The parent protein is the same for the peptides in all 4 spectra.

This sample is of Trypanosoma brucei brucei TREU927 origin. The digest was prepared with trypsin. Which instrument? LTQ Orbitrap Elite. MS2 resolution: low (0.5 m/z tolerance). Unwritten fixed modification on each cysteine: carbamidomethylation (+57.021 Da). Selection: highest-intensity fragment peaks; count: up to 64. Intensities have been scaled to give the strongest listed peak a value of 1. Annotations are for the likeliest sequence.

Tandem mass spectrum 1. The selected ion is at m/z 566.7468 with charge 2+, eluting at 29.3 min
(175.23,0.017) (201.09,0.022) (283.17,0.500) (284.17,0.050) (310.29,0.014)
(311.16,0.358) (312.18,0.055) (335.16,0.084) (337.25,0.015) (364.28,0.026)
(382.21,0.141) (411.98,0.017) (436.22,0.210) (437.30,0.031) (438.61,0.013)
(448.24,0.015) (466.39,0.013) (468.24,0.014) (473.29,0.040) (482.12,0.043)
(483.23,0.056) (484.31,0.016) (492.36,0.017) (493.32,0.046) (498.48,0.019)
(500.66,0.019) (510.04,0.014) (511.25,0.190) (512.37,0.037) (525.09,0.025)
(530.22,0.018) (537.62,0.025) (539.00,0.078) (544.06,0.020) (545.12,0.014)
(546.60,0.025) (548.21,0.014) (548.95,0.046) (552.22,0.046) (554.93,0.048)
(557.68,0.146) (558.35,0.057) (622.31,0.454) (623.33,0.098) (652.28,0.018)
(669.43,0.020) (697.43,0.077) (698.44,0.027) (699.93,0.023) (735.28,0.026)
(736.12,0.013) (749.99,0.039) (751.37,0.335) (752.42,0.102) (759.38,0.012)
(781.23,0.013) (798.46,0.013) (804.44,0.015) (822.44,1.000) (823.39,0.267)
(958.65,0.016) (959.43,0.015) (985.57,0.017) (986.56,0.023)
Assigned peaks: 335.16 y2 +CR; 436.22 y3 +T; 622.31 y4 +W; 751.37 y5 +E; 822.44 y6 +A; 311.16 b2 +FY; 382.21 b3 +A; 511.25 b4 +E; 697.43 b5 +W; 364.28 b3-H2O; 283.17 a2; 483.23 a4; 557.68 p-H2O²⁺; 437.30 y3 13C; 512.37 b4 13C; 623.33 y4 13C; 698.44 b5 13C; 752.42 y5 13C; 823.39 y6 13C
Proposed sequence: FYAEWTCR, 0.99

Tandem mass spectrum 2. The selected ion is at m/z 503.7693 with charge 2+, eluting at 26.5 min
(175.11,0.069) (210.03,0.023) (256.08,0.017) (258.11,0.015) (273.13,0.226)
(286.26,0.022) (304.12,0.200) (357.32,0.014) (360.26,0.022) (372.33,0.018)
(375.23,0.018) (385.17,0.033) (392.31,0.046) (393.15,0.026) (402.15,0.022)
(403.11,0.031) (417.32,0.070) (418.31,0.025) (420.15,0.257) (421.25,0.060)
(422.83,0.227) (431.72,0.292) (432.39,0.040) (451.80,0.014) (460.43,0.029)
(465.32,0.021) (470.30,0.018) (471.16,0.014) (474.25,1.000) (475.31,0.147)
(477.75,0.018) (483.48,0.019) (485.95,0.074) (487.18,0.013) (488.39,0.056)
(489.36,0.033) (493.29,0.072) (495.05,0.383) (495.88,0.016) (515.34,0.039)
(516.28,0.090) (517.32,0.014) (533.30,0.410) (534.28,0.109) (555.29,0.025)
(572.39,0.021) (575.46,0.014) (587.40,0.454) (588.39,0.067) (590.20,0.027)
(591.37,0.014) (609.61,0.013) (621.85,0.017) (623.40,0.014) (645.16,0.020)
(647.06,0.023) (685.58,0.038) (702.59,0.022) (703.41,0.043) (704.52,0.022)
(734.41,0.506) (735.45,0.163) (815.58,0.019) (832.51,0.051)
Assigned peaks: 175.11 y1 +R; 304.12 y2 +E; 417.32 y3 +L; 474.25 y4 +G; 587.40 y5 +L; 734.41 y6 +F; 431.72 y7²⁺ +Q; 273.13 b3 +SGQ; 420.15 b4 +F; 533.30 b5 +L; 590.20 b6 +G; 703.41 b7 +L; 832.51 b8 +E; 422.83 y7-H2O²⁺; 402.15 b4-H2O; 403.11 b4-NH3; 515.34 b5-H2O; 516.28 b5-NH3; 495.05 p-H2O²⁺; 418.31 y3 13C; 421.25 b4 13C; 475.31 y4 13C; 517.32 b5-NH3 13C; 534.28 b5 13C; 588.39 y5 13C; 704.52 b7 13C; 735.45 y6 13C
Proposed sequence: SGQFLGLER, 0.99

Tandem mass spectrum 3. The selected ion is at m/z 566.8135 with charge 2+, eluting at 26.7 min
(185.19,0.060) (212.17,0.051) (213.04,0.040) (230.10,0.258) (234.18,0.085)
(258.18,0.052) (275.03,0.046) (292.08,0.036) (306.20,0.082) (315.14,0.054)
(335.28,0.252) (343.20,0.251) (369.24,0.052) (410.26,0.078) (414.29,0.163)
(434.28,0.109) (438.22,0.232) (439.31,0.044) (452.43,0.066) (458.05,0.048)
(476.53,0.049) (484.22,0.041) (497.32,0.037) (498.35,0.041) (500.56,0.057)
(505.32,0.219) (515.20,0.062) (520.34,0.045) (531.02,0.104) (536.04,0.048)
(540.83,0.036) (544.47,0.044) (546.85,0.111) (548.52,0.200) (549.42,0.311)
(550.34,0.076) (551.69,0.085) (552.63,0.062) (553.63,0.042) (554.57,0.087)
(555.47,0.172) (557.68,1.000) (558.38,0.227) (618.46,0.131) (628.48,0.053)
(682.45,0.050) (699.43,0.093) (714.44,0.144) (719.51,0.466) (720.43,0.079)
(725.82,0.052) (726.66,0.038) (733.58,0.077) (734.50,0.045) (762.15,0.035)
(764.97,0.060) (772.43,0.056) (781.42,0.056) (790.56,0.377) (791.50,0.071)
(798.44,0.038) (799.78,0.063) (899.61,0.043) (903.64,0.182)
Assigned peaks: 234.18 y2 +SK; 335.28 y3 +T; 434.28 y4 +V; 505.32 y5 +A; 618.46 y6 +L; 719.51 y7 +T; 790.56 y8 +A; 903.64 y9 +L; 230.10 b2 +DN; 343.20 b3 +L; 414.29 b4 +A; 628.48 b6 +TL; 699.43 b7 +A; 798.44 b8 +V; 899.61 b9 +T; 772.43 y8-H2O; 212.17 b2-H2O; 497.32 b5-H2O; 498.35 b5-NH3; 682.45 b7-NH3; 781.42 b8-NH3; 315.14 a3; 557.68 p-H2O²⁺; 720.43 y7 13C; 791.50 y8 13C
Proposed sequence: DNLATLAVTSK, 0.99

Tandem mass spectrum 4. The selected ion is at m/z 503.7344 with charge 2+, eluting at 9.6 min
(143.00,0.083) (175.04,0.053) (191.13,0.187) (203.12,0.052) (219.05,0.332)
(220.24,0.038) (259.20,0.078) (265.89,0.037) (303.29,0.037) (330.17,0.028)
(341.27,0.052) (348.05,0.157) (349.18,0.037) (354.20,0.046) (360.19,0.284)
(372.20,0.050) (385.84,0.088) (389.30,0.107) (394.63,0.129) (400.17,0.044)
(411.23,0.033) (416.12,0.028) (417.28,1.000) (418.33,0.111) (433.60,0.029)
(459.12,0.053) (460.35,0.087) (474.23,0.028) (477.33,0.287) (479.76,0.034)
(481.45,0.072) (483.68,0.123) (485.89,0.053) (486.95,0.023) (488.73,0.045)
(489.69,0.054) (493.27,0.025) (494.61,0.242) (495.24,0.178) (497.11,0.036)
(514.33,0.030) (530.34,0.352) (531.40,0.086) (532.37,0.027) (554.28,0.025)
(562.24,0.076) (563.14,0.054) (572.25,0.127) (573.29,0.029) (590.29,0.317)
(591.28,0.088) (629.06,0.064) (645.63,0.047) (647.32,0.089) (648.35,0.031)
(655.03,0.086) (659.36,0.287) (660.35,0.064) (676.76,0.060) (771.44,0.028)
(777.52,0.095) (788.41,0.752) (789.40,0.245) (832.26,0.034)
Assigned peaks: 303.29 y2 +QR; 360.19 y3 +G; 417.28 y4 +G; 530.34 y5 +L; 659.36 y6 +E; 788.41 y7 +E; 394.63 y7²⁺; 460.35 y8²⁺ +M; 219.05 b2 +SM; 348.05 b3 +E; 477.33 b4 +E; 590.29 b5 +L; 647.32 b6 +G; 400.17 y4-NH3; 771.44 y7-NH3; 385.84 y7-H2O²⁺; 459.12 b4-H2O; 572.25 b5-H2O; 191.13 a2; 562.24 a5; 494.61 p-H2O²⁺; 418.33 y4 13C; 531.40 y5 13C; 573.29 b5-H2O 13C; 591.28 b5 13C; 648.35 b6 13C; 660.35 y6 13C; 789.40 y7 13C
Proposed sequence: SMEELGGQR, 0.99

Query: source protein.
Treble clef zinc finger domain-containing protein (Tb10.61.3110, Q388L7).

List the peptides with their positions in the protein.
DNLATLAVTSK (158-168), FYAEWTCR (169-176), SGQFLGLER (230-238), SMEELGGQR (239-247).

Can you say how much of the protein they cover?
Sequence coverage: 37/261 residues, 14%.